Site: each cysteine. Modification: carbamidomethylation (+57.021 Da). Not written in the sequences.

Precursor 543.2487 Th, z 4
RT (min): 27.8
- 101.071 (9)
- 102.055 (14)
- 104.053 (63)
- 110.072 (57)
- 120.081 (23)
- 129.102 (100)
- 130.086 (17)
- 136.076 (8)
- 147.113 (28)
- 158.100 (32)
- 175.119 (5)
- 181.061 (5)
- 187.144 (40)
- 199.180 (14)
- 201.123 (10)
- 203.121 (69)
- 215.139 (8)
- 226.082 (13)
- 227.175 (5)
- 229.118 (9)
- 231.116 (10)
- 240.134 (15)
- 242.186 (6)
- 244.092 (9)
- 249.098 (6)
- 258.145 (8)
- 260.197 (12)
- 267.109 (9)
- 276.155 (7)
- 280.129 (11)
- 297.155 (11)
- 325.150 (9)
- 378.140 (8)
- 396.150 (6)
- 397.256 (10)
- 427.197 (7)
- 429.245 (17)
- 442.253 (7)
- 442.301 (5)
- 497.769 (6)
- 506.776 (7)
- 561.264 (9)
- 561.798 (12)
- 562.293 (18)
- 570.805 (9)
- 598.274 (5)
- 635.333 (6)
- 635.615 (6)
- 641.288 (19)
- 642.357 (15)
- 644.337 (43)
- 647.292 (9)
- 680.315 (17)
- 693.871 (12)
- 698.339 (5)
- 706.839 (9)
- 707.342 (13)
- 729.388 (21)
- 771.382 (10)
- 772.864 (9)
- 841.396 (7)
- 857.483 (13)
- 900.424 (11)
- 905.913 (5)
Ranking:
#1 MVEEHMEQQKENMEHLK 0.99
Modifications: none
Molecular formula: C89H144N26O31S3
Backbone bonds with an ion: 11 of 16
Observed mass: 2168.966 Da
What each peak is:
147.113,y1
260.197,y2
397.256,y3
771.382,y6
900.424,y7
707.342,y11++
772.864,y12++
841.396,y13++
561.264,y13+++
905.913,y14++
647.292,y15+++
680.315,y16+++
231.116,b2
129.102,y1-H2O
130.086,y1-NH3
242.186,y2-H2O
698.339,y11-H2O++
203.121,a2
378.140,internal EEH-H2O
396.150,internal EEH
101.071,immonium Q
102.055,immonium E
104.053,immonium M
110.072,immonium H

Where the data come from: Sample origin: Homo sapiens. Recorded for this sample: method: strong cation exchange fractionation; extract: strong cation exchange peptide fraction; fraction: SCX fraction X. Protease: trypsin. Fragmentation: HCD.